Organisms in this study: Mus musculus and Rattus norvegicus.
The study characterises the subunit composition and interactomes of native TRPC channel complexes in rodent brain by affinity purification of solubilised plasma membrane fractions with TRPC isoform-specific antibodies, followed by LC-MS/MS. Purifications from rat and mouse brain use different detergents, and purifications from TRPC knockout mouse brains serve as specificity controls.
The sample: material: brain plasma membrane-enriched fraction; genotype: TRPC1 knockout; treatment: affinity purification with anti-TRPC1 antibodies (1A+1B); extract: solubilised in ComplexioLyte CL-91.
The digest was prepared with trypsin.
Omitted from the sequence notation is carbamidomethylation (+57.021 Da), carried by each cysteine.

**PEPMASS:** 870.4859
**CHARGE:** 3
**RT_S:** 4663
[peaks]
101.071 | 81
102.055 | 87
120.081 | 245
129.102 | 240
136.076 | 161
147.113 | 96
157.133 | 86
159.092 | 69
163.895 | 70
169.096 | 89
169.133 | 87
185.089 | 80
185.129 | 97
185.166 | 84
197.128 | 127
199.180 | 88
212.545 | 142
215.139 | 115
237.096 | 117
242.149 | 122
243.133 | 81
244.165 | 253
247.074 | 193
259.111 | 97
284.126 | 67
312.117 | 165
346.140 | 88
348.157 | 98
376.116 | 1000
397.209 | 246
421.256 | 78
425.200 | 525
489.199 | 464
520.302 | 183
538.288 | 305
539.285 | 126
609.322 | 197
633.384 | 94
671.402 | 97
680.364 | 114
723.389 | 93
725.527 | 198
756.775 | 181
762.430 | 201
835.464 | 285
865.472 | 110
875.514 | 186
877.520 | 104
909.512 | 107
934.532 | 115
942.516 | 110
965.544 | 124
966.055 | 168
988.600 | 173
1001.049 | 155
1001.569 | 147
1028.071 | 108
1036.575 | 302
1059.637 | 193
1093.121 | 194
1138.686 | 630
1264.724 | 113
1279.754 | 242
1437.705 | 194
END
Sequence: (-17.03)-QEALLAAISEKDANIALLELSASKK
Estimated confidence: 99%
Also possible: nothing close
Theoretical neutral mass: 2608.4323 Da
Backbone bonds with an ion: 14 of 24
Order not shown by the fragments: Q1-A3, I8-S9, E10-N14, S21-K24
Peaks accounted for: 101.071 imm Q, 102.055 imm E, 129.102 y1-H2O, 147.113 y1, 284.126 a3, 312.117 b3, 397.209 a4, 425.200 b4, 520.302 y5, 538.288 b5, 539.285 b5 iso1, 609.322 b6, 633.384 y6, 680.364 b7, 762.430 y7, 865.472 y16++, 875.514 y8, 965.544 y18++, 966.055 y18++ iso1, 988.600 y9, 1001.049 y19++, 1028.071 y20-NH3++, 1036.575 y20++, 1059.637 y10, 1093.121 y21++, 1437.705 b14